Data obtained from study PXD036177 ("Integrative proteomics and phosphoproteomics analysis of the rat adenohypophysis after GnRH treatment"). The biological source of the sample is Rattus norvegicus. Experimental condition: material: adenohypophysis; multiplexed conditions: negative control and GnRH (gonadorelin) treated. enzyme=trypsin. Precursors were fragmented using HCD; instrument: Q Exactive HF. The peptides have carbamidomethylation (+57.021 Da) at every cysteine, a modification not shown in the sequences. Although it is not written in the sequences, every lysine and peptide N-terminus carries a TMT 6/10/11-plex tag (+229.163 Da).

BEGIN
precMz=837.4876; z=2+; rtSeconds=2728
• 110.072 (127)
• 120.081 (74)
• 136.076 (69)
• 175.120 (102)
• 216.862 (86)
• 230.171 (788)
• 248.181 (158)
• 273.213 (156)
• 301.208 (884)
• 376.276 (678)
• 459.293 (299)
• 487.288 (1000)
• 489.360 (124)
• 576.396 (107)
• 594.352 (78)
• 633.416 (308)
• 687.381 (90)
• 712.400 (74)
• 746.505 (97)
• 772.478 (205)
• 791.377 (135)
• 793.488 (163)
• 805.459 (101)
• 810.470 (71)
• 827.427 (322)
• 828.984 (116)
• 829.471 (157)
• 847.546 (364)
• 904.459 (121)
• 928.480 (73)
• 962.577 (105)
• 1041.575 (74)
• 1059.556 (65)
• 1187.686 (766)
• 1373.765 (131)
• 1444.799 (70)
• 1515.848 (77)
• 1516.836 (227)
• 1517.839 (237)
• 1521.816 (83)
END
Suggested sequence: AWPQDTIGSLK
Estimated probability: 0.99
Other possibilities: none
Mods: only the fixed ones | Calculated mass: 1672.9554 Da | Matched intensity: 73% | Bond coverage: 9 of 10 | Protein match: Transmembrane and ubiquitin-like domain-containing protein 1 (Tmub1, Q53AQ4) | Residues: 118-128 | Observed mass: 1672.961 Da
Peak identities:
487.288	b2
301.208	b1
230.171	cleaved tag
1187.686	y9
376.276	y1
847.546	y6
827.427	b5
633.416	y4
459.293	a2
273.213	a1
1373.765	y10
489.360	y2
828.984	p-NH3^2
576.396	y3
962.577	y7
746.505	y5
687.381	y10^2
594.352	y9^2
712.400	b4
928.480	b6